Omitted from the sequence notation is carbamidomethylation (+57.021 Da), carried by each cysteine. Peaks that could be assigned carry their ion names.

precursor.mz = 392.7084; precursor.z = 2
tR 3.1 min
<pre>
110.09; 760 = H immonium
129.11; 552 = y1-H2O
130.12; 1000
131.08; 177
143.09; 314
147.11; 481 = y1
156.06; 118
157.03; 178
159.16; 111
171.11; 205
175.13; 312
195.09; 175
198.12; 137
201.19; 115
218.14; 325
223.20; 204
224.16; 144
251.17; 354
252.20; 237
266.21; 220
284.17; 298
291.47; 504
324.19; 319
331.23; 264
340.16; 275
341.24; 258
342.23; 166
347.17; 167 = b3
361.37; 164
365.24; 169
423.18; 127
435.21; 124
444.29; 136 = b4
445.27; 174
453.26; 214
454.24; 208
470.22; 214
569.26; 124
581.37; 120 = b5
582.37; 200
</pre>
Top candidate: QAFPHGK (prob. 40%)

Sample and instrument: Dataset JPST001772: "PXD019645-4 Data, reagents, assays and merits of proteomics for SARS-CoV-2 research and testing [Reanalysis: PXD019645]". Spectral libraries for DIA and PRM assays of viral proteins were also generated. Proteins were proteolysed with trypsin. Spectra from Orbitrap Fusion Lumos. The fragment scans are low resolution (about ±0.5 m/z).